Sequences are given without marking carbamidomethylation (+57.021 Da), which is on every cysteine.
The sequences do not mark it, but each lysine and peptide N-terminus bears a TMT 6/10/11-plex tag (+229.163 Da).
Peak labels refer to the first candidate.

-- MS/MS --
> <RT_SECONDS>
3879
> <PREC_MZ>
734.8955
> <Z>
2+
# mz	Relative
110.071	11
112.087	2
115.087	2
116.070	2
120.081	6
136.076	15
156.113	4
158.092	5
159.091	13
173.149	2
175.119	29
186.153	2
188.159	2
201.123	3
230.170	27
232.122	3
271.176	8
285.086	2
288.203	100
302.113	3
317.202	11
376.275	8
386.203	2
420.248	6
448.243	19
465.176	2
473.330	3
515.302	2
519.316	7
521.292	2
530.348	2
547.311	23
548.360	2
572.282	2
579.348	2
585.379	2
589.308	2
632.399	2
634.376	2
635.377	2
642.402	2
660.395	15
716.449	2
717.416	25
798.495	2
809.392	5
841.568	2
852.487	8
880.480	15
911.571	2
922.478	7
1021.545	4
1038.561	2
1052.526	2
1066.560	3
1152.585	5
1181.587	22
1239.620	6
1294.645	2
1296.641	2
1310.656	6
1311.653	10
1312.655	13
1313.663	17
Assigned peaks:
y2: 288.203
y1: 175.119
cleaved tag: 230.170
b5: 717.416
b3: 547.311
b8: 1181.587
b2: 448.243
b4: 660.395
b6: 880.480
imm. Y: 136.076
imm. W: 159.091
b1: 317.202
y2-NH3: 271.176
a6: 852.487
y7: 922.478
a3: 519.316
a2: 420.248
y9: 1152.585
y1-NH3: 158.092
y6: 809.392
y8: 1021.545
int(WD): 302.113
b7: 1066.560
imm. R-NH3: 112.087
y3-NH3: 386.203
a4: 632.399
int(YWD): 465.176
y4: 589.308
y4-NH3: 572.282
a7: 1038.561
Match: SMVLGYWDIR (0.99)
Modifications: only the fixed ones | Chemical formula: C65[13C]4H106N15[15N]O17S | Monoisotopic mass: 1467.7747 Da | Precursor mass error: +1.2 ppm | Matched intensity: 75% | Bonds covered: 9 of 9 | Protein: Glutathione S-transferase Mu 5 (Gstm5, P48774) | Taxon: Mus musculus | Order not shown by the fragments: none

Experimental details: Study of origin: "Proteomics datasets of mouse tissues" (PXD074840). The specimen is from Mus musculus. The sample: strain: C57BL/6N; sex: male and female mixed in TMT set. Digest: trypsin. Instrument and fragmentation method: Orbitrap Exploris 240, HCD.